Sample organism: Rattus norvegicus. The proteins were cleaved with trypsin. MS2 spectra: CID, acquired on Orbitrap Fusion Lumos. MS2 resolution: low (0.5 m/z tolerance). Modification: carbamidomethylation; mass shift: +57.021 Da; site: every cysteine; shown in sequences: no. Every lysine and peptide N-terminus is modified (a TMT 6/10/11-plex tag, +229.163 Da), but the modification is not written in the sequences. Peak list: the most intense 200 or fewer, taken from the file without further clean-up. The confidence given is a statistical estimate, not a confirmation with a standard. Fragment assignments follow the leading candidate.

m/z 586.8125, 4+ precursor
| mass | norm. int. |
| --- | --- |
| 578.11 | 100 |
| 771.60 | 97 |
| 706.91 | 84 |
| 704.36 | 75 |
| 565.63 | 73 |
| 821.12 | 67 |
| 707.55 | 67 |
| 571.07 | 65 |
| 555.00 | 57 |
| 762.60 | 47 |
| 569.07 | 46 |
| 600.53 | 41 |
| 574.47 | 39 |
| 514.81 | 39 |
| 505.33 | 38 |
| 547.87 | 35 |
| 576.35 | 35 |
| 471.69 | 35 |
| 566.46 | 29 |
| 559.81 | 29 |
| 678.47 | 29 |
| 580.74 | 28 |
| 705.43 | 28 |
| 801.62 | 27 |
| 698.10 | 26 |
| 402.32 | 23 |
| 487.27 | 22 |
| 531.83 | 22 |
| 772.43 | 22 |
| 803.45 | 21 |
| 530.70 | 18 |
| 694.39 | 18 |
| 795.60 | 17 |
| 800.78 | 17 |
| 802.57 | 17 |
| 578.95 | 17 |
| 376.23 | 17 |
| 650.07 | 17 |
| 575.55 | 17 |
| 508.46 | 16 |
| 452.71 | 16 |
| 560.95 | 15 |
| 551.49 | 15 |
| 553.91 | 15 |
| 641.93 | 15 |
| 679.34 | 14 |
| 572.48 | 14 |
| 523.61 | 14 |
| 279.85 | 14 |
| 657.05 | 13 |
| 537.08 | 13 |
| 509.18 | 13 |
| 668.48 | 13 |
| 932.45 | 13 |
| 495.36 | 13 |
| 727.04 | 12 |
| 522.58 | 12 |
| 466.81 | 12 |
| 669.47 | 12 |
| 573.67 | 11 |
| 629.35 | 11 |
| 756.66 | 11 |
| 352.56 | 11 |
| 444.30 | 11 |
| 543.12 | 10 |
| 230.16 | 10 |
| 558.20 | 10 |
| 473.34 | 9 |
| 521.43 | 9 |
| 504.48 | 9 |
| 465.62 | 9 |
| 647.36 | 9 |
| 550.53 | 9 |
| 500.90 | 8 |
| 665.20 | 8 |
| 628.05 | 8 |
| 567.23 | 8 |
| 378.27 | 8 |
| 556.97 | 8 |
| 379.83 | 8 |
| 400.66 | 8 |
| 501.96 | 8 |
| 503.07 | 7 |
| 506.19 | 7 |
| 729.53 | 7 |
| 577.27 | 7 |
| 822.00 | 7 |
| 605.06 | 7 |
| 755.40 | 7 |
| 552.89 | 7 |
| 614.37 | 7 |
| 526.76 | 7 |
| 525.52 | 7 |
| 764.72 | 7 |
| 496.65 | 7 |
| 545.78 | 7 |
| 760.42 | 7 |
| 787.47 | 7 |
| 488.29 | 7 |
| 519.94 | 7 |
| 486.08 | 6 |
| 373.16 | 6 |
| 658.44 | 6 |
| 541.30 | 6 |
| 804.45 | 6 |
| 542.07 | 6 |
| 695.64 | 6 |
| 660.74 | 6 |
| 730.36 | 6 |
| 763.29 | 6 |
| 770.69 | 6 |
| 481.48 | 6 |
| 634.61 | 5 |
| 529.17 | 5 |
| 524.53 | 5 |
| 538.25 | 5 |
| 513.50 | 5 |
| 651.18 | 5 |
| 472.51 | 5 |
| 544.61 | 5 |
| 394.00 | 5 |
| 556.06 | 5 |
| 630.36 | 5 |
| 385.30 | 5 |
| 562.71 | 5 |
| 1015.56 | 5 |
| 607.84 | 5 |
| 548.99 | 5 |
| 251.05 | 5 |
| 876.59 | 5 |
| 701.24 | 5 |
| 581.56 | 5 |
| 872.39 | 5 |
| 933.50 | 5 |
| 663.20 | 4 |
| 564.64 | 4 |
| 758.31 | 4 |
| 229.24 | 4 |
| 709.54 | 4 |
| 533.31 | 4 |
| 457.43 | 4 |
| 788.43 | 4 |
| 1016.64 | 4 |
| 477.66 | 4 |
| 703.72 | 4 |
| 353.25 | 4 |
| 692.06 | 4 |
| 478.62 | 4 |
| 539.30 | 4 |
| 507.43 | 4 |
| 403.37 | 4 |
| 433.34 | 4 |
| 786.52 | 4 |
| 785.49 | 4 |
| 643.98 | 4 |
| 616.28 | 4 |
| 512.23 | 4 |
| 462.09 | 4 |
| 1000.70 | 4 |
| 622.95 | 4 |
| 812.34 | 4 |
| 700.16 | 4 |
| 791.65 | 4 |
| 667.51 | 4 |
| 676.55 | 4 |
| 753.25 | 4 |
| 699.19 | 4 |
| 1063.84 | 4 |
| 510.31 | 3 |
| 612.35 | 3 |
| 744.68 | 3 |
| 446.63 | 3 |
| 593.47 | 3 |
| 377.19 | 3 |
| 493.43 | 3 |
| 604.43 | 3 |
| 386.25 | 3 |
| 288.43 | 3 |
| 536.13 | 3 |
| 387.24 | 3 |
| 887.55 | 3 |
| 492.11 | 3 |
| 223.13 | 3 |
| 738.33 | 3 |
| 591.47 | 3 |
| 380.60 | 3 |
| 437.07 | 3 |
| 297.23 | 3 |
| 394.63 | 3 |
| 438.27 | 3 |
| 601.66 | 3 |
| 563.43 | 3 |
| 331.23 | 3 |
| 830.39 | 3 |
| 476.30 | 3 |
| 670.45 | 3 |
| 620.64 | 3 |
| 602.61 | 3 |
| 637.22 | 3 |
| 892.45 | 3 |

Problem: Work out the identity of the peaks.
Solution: 376.23 [y1] | 668.48 [y3] | 755.40 [y4] | 892.45 [y5] | 600.53 [y8(2+)] | 650.07 [y9(2+)] | 678.47 [y10(2+)] | 706.91 [y11(2+)] | 471.69 [y11(3+)] | 771.60 [y12(2+)] | 821.12 [y13(2+)] | 547.87 [y13(3+)] | 331.23 [b1] | 576.35 [b4] | 704.36 [b5] | 803.45 [b6] | 932.45 [b7] | 641.93 [b11(2+)] | 727.04 [b13(2+)] | 795.60 [b14(2+)] | 487.27 [b3-H2O or y2-H2O] | 505.33 [y2 or b3] | 514.81 [y12(3+) or b9-H2O(2+)] | 377.19 [y1 M+1] | 577.27 [b4 M+1] | 705.43 [b5 M+1] | 804.45 [b6 M+1] | 933.50 [b7 M+1]

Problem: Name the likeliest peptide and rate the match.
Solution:
1. TSSAQVEGGVHGLHSYEK	0.99

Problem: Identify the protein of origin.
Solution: Inosine-5'-monophosphate dehydrogenase 2 (Impdh2, E9PU28), residues 494 to 511.

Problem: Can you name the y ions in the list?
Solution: y1, y3, y4, y5, y8, y9, y10, y11, y12 and y13.